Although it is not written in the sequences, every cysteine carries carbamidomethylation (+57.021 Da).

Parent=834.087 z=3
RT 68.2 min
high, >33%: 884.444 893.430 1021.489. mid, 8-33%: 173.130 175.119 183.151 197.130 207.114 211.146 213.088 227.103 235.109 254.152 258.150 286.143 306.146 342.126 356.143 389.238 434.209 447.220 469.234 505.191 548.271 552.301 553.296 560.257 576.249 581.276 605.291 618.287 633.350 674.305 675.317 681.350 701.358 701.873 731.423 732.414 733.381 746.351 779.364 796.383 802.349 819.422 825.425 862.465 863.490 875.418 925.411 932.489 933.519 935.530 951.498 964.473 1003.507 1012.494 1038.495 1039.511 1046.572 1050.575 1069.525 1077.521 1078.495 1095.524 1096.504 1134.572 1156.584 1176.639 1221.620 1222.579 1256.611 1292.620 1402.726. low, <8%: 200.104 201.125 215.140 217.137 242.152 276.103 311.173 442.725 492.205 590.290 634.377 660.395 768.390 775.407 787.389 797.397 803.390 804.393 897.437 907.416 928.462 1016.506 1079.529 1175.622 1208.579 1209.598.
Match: SFAQFSQEIGLASLGAPDEYIEK
Conf.: 99%
Modified residues: none
Intensity explained: 39%
Bond coverage: 16 of 22
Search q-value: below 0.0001
Source protein: Phenylalanine-4-hydroxylase (PAH, P00439)
Residues: 298-320
Taxon: Homo sapiens
Measured neutral mass: 2499.239 Da
Fragment assignments: y_3 (389.238); y_4 (552.301); y_5 (681.350); y_6 (796.383); y_7 (893.430); y_7(2+) (447.220); y_8 (964.473); y_9 (1021.489); y_10 (1134.572); y_11 (1221.620); b_2 (235.109); b_3 (306.146); b_4 (434.209); b_5 (581.276); b_8 (925.411); b_9 (1038.495); b_10 (1095.524); y_2-H2O (258.150); y_6-NH3 (779.364); y_7-H2O (875.418); y_18-H2O(2+) (951.498); b_8-H2O (907.416); b_10-H2O (1077.521); b_10-NH3 (1078.495); a_2 (207.114); internal-GLA (242.152)

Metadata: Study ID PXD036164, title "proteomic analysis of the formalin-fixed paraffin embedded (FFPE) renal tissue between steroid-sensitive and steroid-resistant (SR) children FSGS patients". In terms of species, the sample is from Homo sapiens. Conditions of this sample: material: kidney biopsy, formalin-fixed paraffin-embedded; clinical group: focal segmental glomerulosclerosis (children). Digestion enzyme: trypsin. The spectra come from Q Exactive HF, and fragmentation was by HCD.